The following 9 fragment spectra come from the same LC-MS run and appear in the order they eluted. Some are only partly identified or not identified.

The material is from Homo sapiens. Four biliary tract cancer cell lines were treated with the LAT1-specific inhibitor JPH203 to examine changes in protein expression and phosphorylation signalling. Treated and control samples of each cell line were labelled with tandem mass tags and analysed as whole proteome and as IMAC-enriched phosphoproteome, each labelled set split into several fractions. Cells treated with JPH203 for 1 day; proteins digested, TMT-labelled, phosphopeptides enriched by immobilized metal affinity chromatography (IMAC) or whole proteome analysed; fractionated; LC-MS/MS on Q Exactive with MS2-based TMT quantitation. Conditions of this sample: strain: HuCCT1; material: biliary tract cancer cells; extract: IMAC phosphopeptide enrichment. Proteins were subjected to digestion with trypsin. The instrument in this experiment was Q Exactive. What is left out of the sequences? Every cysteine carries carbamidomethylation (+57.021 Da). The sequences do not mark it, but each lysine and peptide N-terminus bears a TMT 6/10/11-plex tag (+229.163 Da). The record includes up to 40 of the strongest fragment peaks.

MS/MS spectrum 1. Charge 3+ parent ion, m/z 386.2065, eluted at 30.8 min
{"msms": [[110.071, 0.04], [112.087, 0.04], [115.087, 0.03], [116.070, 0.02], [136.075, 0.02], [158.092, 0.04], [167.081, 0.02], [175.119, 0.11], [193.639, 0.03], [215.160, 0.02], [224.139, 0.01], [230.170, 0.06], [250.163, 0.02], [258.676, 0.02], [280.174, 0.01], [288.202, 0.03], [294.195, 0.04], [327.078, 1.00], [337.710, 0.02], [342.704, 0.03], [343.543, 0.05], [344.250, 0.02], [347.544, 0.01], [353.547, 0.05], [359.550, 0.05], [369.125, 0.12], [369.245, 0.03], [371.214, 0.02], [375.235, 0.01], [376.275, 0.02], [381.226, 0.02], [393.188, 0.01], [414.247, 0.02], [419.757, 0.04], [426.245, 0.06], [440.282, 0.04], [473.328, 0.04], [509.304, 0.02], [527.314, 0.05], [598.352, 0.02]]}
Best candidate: RASAS[Phospho]SLR [fairly high]; alternatively RAS[Phospho]ASSLR [very low]
Same sequence; the site is what is uncertain.
Annotated peaks for the leading candidate:
175.119,y1
288.202,y2
375.235,y3
193.639,b1^2
158.092,y1-NH3
440.282,b2-NH3
527.314,b3-NH3
598.352,b4-NH3
342.704,b5-H3PO4^2
353.547,p-H3PO4^3
112.087,immonium R-NH3
230.170,intact tag

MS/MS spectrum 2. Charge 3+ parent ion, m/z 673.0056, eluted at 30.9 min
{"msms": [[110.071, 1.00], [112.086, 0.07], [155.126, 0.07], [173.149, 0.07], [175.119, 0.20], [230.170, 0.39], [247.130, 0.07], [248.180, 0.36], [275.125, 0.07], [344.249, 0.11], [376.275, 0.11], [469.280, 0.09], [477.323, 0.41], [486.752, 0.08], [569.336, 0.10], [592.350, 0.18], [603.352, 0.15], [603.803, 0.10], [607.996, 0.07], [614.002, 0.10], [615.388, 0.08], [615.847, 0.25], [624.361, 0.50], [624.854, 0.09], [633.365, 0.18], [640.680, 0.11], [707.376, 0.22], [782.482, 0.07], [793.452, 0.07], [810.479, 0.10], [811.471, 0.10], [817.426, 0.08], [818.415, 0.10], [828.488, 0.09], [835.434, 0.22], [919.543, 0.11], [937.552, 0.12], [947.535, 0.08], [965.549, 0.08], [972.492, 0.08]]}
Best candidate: RNS[Phospho]LQHHQDDTK [high]
Annotated peaks:
376.275,y1
477.323,y2
592.350,y3
707.376,y4
835.434,y5
972.492,y6
486.752,y6^2
817.426,y5-H2O
818.415,y5-NH3
569.336,b3-H3PO4
810.479,b5-H3PO4
947.535,b6-H3PO4
247.130,int HH-CO
275.125,int HH
110.071,immonium H
112.086,immonium R-NH3
230.170,intact tag

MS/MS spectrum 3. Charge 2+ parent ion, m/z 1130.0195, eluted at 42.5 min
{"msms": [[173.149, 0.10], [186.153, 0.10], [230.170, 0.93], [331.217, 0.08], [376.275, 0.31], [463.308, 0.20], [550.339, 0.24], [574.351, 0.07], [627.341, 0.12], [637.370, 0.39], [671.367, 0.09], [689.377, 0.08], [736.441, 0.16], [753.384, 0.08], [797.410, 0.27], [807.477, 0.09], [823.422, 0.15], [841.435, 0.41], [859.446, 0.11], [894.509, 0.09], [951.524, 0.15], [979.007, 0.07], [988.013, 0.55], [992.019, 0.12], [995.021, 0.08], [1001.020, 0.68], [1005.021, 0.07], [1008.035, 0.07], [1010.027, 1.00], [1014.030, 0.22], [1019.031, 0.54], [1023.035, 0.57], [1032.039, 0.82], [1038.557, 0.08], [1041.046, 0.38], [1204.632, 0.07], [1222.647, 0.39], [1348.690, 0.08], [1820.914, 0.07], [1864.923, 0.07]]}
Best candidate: TSRDT[Phospho]S[Phospho]PSSGSAVSSSK [medium]; alternatively TSRDTS[Phospho]PS[Phospho]SGSAVSSSK [very low]; alternatively TSRDT[Phospho]SPS[Phospho]SGSAVSSSK [very low]
Same sequence; the site is what is uncertain.
Annotated peaks for the leading candidate:
376.275,y1
463.308,y2
550.339,y3
637.370,y4
736.441,y5
807.477,y6
894.509,y7
951.524,y8
1038.557,y9
1222.647,y11
331.217,b1
574.351,b3
689.377,b4
1204.632,y11-H2O
671.367,b4-H2O
230.170,intact tag

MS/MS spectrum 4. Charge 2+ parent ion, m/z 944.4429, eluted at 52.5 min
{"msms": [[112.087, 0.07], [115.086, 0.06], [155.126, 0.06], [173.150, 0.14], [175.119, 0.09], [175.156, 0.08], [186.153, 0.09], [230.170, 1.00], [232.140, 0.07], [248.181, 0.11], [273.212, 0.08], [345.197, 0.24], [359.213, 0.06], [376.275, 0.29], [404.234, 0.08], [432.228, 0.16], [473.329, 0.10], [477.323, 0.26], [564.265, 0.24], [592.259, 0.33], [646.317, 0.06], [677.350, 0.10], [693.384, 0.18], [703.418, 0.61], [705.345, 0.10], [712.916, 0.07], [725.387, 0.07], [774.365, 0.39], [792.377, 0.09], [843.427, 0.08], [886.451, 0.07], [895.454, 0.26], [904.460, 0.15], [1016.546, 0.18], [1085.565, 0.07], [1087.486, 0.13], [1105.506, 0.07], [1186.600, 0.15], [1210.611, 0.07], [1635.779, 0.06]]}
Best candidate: DSCIS[Phospho]PSEPETK [fairly high]
Annotated peaks:
376.275,y1
477.323,y2
703.418,y4
1016.546,y7
345.197,b1
432.228,b2
592.259,b3
705.345,b4
1085.565,y8-H3PO4
774.365,b5-H3PO4
1087.486,b8-H3PO4
404.234,a2
564.265,a3
677.350,a4
895.454,p-H3PO4^2
230.170,intact tag

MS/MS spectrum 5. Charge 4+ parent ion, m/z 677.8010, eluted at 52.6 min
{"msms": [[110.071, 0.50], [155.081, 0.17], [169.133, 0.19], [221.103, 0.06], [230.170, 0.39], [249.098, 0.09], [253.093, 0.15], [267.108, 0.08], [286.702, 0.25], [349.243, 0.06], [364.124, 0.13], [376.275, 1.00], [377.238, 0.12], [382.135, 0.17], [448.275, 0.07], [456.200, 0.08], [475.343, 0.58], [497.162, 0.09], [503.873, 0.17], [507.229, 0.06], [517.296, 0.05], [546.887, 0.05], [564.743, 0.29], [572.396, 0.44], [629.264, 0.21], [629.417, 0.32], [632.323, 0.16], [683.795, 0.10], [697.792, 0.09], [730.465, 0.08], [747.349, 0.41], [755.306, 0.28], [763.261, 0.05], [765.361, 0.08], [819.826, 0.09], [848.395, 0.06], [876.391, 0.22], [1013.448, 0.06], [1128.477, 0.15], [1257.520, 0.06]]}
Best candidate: FAS[Phospho]DDEHDEHDENGATGPVK [high]
Annotated peaks:
376.275,y1
475.343,y2
572.396,y3
286.702,y3^2
629.417,y4
730.465,y5
377.238,b1
448.275,b2
517.296,b3-H3PO4
632.323,b4-H3PO4
747.349,b5-H3PO4
876.391,b6-H3PO4
1013.448,b7-H3PO4
507.229,b7-H3PO4^2
1128.477,b8-H3PO4
564.743,b8-H3PO4^2
1257.520,b9-H3PO4
629.264,b9-H3PO4^2
697.792,b10-H3PO4^2
755.306,b11-H3PO4^2
819.826,b12-H3PO4^2
349.243,a1
155.081,int GP
249.098,int EH-H2O
253.093,int HD
267.108,int EH
364.124,int DEH-H2O
382.135,int DEH
497.162,int DDEH
110.071,immonium H
230.170,intact tag

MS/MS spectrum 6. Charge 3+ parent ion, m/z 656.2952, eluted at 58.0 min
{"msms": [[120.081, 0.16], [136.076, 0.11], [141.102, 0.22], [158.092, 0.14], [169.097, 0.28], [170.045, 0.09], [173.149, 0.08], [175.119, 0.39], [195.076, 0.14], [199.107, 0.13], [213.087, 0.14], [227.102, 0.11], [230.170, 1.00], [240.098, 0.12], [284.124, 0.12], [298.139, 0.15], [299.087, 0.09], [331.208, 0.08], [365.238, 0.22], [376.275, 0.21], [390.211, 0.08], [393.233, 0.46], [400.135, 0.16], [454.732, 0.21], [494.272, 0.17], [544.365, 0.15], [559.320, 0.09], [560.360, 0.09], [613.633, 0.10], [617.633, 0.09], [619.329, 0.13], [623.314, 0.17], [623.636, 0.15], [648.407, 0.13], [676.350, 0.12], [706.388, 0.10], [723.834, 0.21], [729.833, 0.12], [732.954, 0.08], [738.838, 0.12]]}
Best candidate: YPEGSS[Phospho]EEREAFTR [low]; alternatively YPEGS[Phospho]SEEREAFTR [low]
Same sequence; the site is what is uncertain.
Annotated peaks for the leading candidate:
175.119,y1
494.272,y4
623.314,y5
390.211,y6^2
454.732,y7^2
393.233,b1
619.329,b3
676.350,b4
158.092,y1-NH3
738.838,y13-H3PO4^2
723.834,b11-H3PO4^2
365.238,a1
623.636,p-H3PO4^3
199.107,int PE-CO
227.102,int PE
284.124,int PEG
120.081,immonium F
136.076,immonium Y
230.170,intact tag

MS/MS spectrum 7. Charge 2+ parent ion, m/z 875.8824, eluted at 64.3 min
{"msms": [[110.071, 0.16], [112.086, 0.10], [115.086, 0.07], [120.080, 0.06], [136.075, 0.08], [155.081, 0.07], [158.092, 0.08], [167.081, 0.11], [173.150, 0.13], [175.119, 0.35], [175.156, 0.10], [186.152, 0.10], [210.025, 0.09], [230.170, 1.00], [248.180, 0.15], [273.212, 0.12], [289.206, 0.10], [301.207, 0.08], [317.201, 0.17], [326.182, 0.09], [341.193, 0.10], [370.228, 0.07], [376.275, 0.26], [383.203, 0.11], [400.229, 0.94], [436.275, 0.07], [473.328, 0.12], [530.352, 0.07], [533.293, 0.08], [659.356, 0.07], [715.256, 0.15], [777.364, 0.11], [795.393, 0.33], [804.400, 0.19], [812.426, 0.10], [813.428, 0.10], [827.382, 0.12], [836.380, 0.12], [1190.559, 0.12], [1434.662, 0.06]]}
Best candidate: SFS[Phospho]EDTLM[Oxidation]DGPAR [fairly high]
Annotated peaks:
175.119,y1
400.229,y4
317.201,b1
158.092,y1-NH3
326.182,y3-NH3
383.203,y4-NH3
812.426,y8-CH4SO
533.293,b3-H3PO4
777.364,b5-H3PO4
289.206,a1
436.275,a2
112.086,immonium R-NH3
120.080,immonium F
230.170,intact tag
813.428,y8-CH4SO isotope

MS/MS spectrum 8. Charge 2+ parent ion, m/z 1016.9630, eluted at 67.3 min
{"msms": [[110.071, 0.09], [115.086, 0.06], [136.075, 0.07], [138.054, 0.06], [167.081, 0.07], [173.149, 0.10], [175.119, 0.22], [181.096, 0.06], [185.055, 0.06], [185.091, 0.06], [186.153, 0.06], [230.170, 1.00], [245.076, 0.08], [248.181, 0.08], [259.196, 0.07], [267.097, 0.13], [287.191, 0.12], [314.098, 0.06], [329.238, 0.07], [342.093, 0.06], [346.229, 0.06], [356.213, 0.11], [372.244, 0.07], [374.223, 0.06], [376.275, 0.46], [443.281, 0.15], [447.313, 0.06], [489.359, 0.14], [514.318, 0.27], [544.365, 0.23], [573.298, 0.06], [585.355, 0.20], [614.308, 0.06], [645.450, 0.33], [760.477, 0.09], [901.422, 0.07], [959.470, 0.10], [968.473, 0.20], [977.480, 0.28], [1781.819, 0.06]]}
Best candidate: GSS[Phospho]GNASEVSVACLTER [medium]; alternatively GS[Phospho]SGNASEVSVACLTER [very low]; alternatively GSSGNAS[Phospho]EVSVACLTER [very low]
Same sequence; the site is what is uncertain.
Annotated peaks for the leading candidate:
175.119,y1
287.191,b1
374.223,b2
356.213,b2-H2O
614.308,b5-H3PO4
901.422,b8-H3PO4
259.196,a1
346.229,a2
230.170,intact tag

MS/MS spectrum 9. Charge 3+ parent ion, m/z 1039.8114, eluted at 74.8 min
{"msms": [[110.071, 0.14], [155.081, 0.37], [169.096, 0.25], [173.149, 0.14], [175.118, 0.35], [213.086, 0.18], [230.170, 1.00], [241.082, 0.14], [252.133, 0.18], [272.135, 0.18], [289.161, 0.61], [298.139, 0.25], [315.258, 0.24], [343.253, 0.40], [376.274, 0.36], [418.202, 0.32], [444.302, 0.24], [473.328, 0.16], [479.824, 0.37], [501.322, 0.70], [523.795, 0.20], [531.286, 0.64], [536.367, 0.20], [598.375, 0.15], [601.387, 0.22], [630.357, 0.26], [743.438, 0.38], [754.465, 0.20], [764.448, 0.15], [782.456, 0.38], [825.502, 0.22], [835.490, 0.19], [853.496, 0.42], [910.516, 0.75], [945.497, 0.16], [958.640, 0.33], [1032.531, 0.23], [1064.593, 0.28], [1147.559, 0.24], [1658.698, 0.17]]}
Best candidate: LTGPPSAGPGPAEPDS[Phospho]DDDSSDLVIENR [high]
Annotated peaks:
175.118,y1
289.161,y2
418.202,y3
531.286,y4
630.357,y5
743.438,y6
945.497,y8
1032.531,y9
1147.559,y10
343.253,b1
444.302,b2
501.322,b3
598.375,b4
782.456,b6
853.496,b7
910.516,b8
1064.593,b10
272.135,y2-NH3
1658.698,y15-H3PO4
764.448,b6-H2O
835.490,b7-H2O
315.258,a1
473.328,a3
754.465,a6
825.502,a7
155.081,int GP
169.096,int PA
213.086,int PD
252.133,int GPP
298.139,int PAE
230.170,intact tag